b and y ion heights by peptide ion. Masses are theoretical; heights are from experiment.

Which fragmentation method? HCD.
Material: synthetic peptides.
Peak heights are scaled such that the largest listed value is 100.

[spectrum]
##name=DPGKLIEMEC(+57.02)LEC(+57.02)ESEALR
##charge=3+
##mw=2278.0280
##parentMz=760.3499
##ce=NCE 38
m/z          I(rel) %     Annotation
--------------------------------------
175.1190     83           y1
213.0870     17           b2
270.1085     9            b3
288.2030     20           y2
359.2401     46           y3
398.2034     16           b4
432.6976     2            y7 2+
488.2827     18           y4
511.2875     17           b5
575.3148     83           y5
624.3715     20           b6
704.3574     48           y6
753.4141     32           b7
864.3880     100          y7
884.4546     14           b8
993.4306     73           y8
1013.4972    10           b9
1082.5078    8            y18 2+
1106.5146    20           y9
1266.5453    9            y10

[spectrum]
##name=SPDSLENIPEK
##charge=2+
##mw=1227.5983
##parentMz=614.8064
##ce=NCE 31
m/z          I(rel) %     Annotation
--------------------------------------
147.1128     29           y1
185.0921     27           b2
276.1554     7            y2
300.1190     24           b3
373.2082     100          y3
387.1510     11           b4
486.2922     5            y4
500.2351     5            b5
571.2904     46           y10 2+
600.3351     12           y5
629.2777     4            b6
729.3777     25           y6
743.3206     8            b7
842.4618     17           y7
856.4047     11           b8
929.4938     25           y8
1044.5208    33           y9

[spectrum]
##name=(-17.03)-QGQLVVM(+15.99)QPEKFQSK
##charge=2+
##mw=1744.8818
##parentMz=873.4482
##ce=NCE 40
m/z          I(rel) %     Annotation
--------------------------------------
147.1128     2            y1
169.0608     2            b2
234.1448     6            y2
297.1194     100          b3
362.2034     2            y3
410.2034     25           b4
509.2718     17           y4
608.3402     2            b6
637.3668     5            y5
766.4094     1            y6
863.4622     12           y7

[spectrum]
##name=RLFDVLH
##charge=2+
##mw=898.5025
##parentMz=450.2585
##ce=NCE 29
m/z          I(rel) %     Annotation
--------------------------------------
156.0768     100          y1
269.1608     9            y2
368.2292     4            y3
417.2609     1            b3
532.2878     42           b4
631.3562     38           b5
744.4403     55           b6

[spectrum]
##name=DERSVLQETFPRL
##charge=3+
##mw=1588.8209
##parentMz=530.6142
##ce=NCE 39
m/z          I(rel) %     Annotation
--------------------------------------
132.1019     15           y1
193.1315     3            y3 2+
201.0926     3            b3 2+
244.6086     1            b4 2+
245.0768     20           b2
266.6657     2            y4 2+
288.2030     6            y2
294.1428     1            b5 2+
350.6848     2            b6 2+
385.2558     86           y3
401.1779     12           b3
479.2354     1            b8 2+
488.2100     31           b4
502.2822     3            y8 2+
532.3242     42           y4
587.2784     100          b5
633.3719     66           y5
673.3830     8            y11 2+
700.3624     58           b6
762.4145     45           y6
828.4210     17           b7
890.4730     12           y7
957.4636     6            b8

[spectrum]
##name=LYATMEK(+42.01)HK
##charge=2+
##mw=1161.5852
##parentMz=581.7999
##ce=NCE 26
m/z          I(rel) %     Annotation
--------------------------------------
147.1128     4            y1
277.1547     45           b2
284.1717     7            y2
348.1918     11           b3
357.6838     2            y5 2+
408.2076     7            y6 2+
443.7262     38           y7 2+
449.2395     4            b4
454.2773     7            y3
525.2579     40           y8 2+
583.3198     12           y4
714.3604     18           y5
815.4080     43           y6
886.4451     100          y7
1016.4870    3            b8
1049.5084    13           y8

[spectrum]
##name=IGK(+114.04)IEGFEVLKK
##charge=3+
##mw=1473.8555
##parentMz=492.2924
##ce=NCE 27
m/z          I(rel) %     Annotation
--------------------------------------
147.1128     11           y1
171.1128     8            b2
275.2078     5            y2
328.1923     5            b5 2+
382.2393     7            y6 2+
388.2918     14           y3
410.7500     12           y7 2+
413.2507     15           b3
475.2713     6            y8 2+
487.3603     16           y4
526.3348     8            b4
531.8134     8            y9 2+
616.4028     25           y5
652.8823     41           y10 2+
655.3774     6            b5
681.3930     100          y11 2+
712.3988     5            b6
763.4713     5            y6
820.4927     22           y7
859.4672     7            b7
949.5353     10           y8
1062.6194    9            y9
1087.5782    4            b9

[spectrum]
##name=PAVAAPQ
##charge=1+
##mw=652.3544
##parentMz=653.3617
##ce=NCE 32
m/z          I(rel) %     Annotation
--------------------------------------
147.0764     30           y1
169.0972     28           b2
244.1292     100          y2
268.1656     34           b3
315.1663     17           y3
339.2027     47           b4
410.2398     42           b5
507.2926     4            b6

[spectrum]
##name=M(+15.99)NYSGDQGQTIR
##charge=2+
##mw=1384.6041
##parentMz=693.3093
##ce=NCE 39
m/z          I(rel) %     Annotation
--------------------------------------
175.1190     47           y1
262.0856     55           b2
288.2030     14           y2
389.2507     18           y3
425.1489     23           b3
517.3093     6            y4
574.3307     35           y5
702.3893     96           y6
817.4163     14           y7
874.4377     54           y8
961.4697     100          y9
1124.5331    33           y10
1238.5760    7            y11

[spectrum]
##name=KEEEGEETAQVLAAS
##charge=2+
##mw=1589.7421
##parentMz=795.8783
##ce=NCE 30
m/z          I(rel) %     Annotation
--------------------------------------
106.0499     5            y1
177.0870     22           y2
248.1241     7            y3
258.1448     3            b2
361.2082     7            y4
387.1874     7            b3
466.6958     12           b8 2+
502.2144     18           b9 2+
516.2300     8            b4
566.2437     83           b10 2+
573.2515     5            b5
615.7779     91           b11 2+
672.3199     24           b12 2+
702.2941     16           b6
707.8384     14           b13 2+
743.3570     5            b14 2+
831.3367     20           b7
932.3843     19           b8
1003.4214    39           b9
1131.4800    100          b10
1230.5485    75           b11
1343.6326    14           b12
1414.6697    4            b13